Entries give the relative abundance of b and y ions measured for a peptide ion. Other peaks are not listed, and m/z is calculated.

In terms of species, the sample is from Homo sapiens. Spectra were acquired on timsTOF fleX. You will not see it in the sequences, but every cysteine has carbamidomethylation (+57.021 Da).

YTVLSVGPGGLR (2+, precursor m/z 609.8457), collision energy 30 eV
477.27	52 [b4];
499.30	28 [y5];
556.32	100 [y6];
655.39	65 [y7];
720.39	59 [b7];
742.42	48 [y8];
855.50	57 [y9];
954.57	40 [y10]

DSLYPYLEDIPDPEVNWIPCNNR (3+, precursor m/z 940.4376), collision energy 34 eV
316.15	28 [b3];
330.65	68 [y5++];
479.21	12 [b4];
480.23	76 [y7++];
537.25	58 [y8++];
563.24	28 [y4];
576.27	29 [b5];
586.79	39 [y9++];
660.29	100 [y5];
699.83	50 [y11++];
739.33	34 [b6];
757.35	62 [y12++];
773.37	49 [y6];
805.87	56 [y13++];
852.41	66 [b7];
862.41	39 [y14++];
919.93	63 [y15++];
959.45	74 [y7];
981.46	12 [b8];
984.45	38 [y16++];
1073.49	59 [y8];
1096.48	34 [b9];
1122.52	36 [y18++];
1171.05	61 [y19++];
1172.56	52 [y9];
1209.57	26 [b10];
1252.58	30 [y20++];
1421.65	6 [b12];
1513.69	12 [y12];
1518.70	20 [b13];
1610.74	6 [y13]

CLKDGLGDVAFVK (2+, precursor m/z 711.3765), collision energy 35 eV
274.12	100 [b2];
464.29	38 [y4];
563.36	82 [y5];
687.35	65 [b6];
735.40	68 [y7];
859.40	76 [b8];
958.47	47 [b9];
1029.50	76 [b10];
1148.63	83 [y11];
1176.57	59 [b11];
1261.72	86 [y12];
1275.64	40 [b12]

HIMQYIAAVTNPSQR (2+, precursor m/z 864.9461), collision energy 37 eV
303.18	53 [y2];
487.26	52 [y4];
510.25	42 [b4];
601.31	71 [y5];
673.31	80 [b5];
702.35	100 [y6];
786.40	49 [b6];
857.43	23 [b7];
872.46	45 [y8];
928.47	58 [b8];
943.50	23 [y9];
1027.54	39 [b9];
1056.58	39 [y10];
1128.59	63 [b10];
1219.64	22 [y11];
1242.63	50 [b11];
1591.83	10 [y14]

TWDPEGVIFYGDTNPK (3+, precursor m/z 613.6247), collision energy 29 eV
358.21	46 [y3];
397.69	35 [y7++];
403.16	15 [b3];
459.26	23 [y4];
471.22	33 [y8++];
574.28	25 [y5];
629.26	5 [b5];
631.30	100 [y6];
686.28	39 [b6];
776.37	37 [y14++];
785.35	51 [b7];
794.37	36 [y7];
898.43	62 [b8];
941.44	37 [y8];
1045.50	18 [b9];
1054.52	22 [y9]

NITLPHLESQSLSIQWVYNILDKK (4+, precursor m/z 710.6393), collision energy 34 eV
329.18	44 [b3];
390.23	45 [y3];
503.32	34 [y4];
589.83	46 [y9++];
653.86	56 [y10++];
676.38	67 [b6];
710.40	100 [y11++];
710.88	40 [b13++];
730.45	44 [y6];
753.92	8 [y12++];
853.98	9 [y14++];
893.51	56 [y7];
918.50	44 [b8];
924.49	33 [b16++];
992.58	26 [y8];
1005.54	30 [b9];
1026.04	34 [y17++];
1082.59	58 [y18++];
1178.66	19 [y9];
1220.63	42 [b11];
1306.71	24 [y22++];
1306.72	7 [y10]

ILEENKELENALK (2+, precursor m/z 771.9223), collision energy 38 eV
331.23	63 [y3];
445.28	58 [y4];
599.30	76 [b5];
687.40	13 [y6];
816.45	76 [y7];
1187.63	74 [y10];
1316.67	100 [y11]

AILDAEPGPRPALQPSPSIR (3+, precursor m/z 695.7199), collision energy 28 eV
413.24	80 [b4];
484.28	51 [b5];
613.32	80 [b6];
656.37	39 [y6];
659.88	78 [y12++];
715.39	100 [b14++];
736.92	75 [y14++];
801.44	72 [y15++];
894.47	42 [y17++];
951.02	64 [y18++]

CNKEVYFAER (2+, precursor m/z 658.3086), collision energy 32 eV
304.16	72 [y2];
403.18	66 [b3];
522.27	48 [y4];
532.22	70 [b4];
631.29	26 [b5];
685.33	62 [y5];
784.40	100 [y6];
794.35	52 [b6];
913.44	88 [y7];
1012.46	25 [b8];
1041.54	30 [y8];
1141.50	33 [b9]

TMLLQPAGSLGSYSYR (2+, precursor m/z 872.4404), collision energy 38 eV
233.10	13 [b2];
338.18	9 [y2];
346.18	34 [b3];
425.21	14 [y3];
459.26	36 [b4];
587.32	100 [b5];
588.28	27 [y4];
675.31	15 [y5];
684.37	9 [b6];
732.33	21 [y6];
755.41	9 [b7];
812.43	10 [b8];
845.42	7 [y7];
899.47	5 [b9];
932.45	12 [y8];
989.47	20 [y9];
1012.55	12 [b10];
1060.51	10 [y10];
1069.57	11 [b11];
1156.60	6 [b12];
1157.56	99 [y11];
1285.62	37 [y12];
1398.70	15 [y13];
1511.79	6 [y14]

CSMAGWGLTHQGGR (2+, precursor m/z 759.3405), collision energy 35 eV
248.07	47 [b2];
417.22	21 [y4];
450.15	100 [b4];
554.28	61 [y5];
655.33	36 [y6];
693.25	54 [b6];
768.41	44 [y7];
825.43	34 [y8];
964.40	37 [b9];
1011.51	54 [y9];
1068.53	77 [y10];
1139.57	28 [y11];
1229.52	39 [b11];
1270.61	39 [y12]

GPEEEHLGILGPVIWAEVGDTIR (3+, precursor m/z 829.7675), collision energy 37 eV
389.25	3 [y3];
504.28	17 [y4];
523.77	29 [y9++];
542.21	17 [b5];
561.30	83 [y5];
566.79	20 [b11++];
580.31	35 [y10++];
615.31	31 [b12++];
660.37	26 [y6];
664.85	79 [b13++];
678.37	38 [y12++];
679.27	17 [b6];
706.88	45 [y13++];
721.39	64 [b14++];
763.42	21 [y14++];
789.41	50 [y7];
792.35	21 [b7];
814.43	33 [b15++];
849.37	13 [b8];
849.95	30 [b16++];
860.45	100 [y8];
914.47	33 [b17++];
962.46	32 [b9];
964.00	16 [b18++];
973.55	26 [y18++];
992.51	15 [b19++];
1038.07	20 [y19++];
1046.53	61 [y9];
1075.54	30 [b10];
1100.55	15 [b21++];
1102.59	25 [y20++];
1132.56	3 [b11];
1159.61	28 [y10];
1229.62	14 [b12];
1258.68	6 [y11];
1328.68	22 [b13];
1355.73	11 [y12];
1441.77	13 [b14]

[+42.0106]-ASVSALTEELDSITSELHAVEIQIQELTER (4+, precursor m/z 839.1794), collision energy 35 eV
300.16	97 [b3];
304.16	50 [y2];
387.19	30 [b4];
388.20	17 [y6++];
405.21	54 [y3];
444.74	39 [y7++];
458.22	43 [b5];
518.29	28 [y4];
565.31	42 [y9++];
571.31	62 [b6];
629.84	45 [y10++];
647.34	87 [y5];
672.36	49 [b7];
775.39	100 [y6];
783.42	34 [y13++];
801.40	39 [b8];
888.48	50 [y7];
904.48	9 [y15++];
930.44	32 [b9];
948.00	43 [y16++];
963.47	35 [b18++];
998.52	32 [y17++];
998.99	30 [b19++];
1016.54	27 [y8];
1043.53	33 [b10];
1055.06	49 [y18++];
1098.58	40 [y19++];
1113.04	37 [b21++];
1129.62	22 [y9];
1156.09	49 [y20++];
1169.59	28 [b22++];
1212.63	14 [y21++];
1233.62	37 [b23++];
1258.66	27 [y10];
1277.16	31 [y22++];
1290.16	48 [b24++];
1392.20	42 [y24++]

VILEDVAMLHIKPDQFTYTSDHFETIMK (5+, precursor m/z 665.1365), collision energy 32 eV
278.15	57 [y2];
492.29	36 [y4];
604.78	65 [y10++];
669.38	46 [b6];
740.42	27 [b7];
768.40	62 [y6];
810.37	58 [y13++];
874.40	55 [y14++];
905.45	27 [y7];
980.44	100 [y16++];
1020.48	85 [y8];
1044.49	40 [y17++];
1101.03	82 [y18++];
1121.60	62 [b10];
1169.56	25 [y19++];
1208.56	95 [y10];
1226.10	56 [y20++]